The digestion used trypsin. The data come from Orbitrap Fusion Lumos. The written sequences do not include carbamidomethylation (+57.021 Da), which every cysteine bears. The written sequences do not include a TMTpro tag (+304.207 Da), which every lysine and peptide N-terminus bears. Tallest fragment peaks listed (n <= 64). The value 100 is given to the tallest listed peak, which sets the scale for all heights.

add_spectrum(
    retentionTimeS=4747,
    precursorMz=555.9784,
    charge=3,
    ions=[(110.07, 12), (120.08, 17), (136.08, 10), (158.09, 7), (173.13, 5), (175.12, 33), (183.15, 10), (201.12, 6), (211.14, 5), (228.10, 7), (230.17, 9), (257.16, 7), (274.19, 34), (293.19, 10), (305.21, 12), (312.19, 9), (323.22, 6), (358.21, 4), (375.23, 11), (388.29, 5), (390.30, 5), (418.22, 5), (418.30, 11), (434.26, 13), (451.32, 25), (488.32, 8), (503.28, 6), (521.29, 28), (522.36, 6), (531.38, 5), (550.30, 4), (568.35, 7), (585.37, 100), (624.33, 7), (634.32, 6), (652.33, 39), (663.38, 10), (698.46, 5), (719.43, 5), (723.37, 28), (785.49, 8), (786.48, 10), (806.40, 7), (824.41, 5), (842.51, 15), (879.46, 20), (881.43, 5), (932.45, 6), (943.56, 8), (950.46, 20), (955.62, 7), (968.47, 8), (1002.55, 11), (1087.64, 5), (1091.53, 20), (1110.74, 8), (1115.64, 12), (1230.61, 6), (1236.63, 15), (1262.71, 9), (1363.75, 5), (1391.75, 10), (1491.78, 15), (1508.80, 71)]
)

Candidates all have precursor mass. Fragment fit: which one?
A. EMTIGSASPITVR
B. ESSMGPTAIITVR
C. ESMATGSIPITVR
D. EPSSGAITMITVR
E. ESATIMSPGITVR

C, that is, ESMATGSIPITVR.

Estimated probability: 99%
Labelled peaks: 175.12 = y(1), 274.19 = y(2), 375.23 = y(3), 488.32 = y(4), 585.37 = y(5), 293.19 = y(5) 2+, 698.46 = y(6), 785.49 = y(7), 842.51 = y(8), 943.56 = y(9), 434.26 = b(1), 521.29 = b(2), 652.33 = b(3), 723.37 = b(4), 824.41 = b(5), 881.43 = b(6), 968.47 = b(7), 158.09 = y(1)-NH3, 257.16 = y(2)-NH3, 358.21 = y(3)-NH3, 568.35 = y(5)-NH3, 503.28 = b(2)-H2O, 634.32 = b(3)-H2O, 806.40 = b(5)-H2O, 950.46 = b(7)-H2O, 624.33 = a(3), 550.30 = p-NH3 3+, 173.13 = internal SI-CO, 183.15 = internal IP-CO, 201.12 = internal SI, 211.14 = internal IP, 312.19 = internal PIT, 305.21 = cleaved tag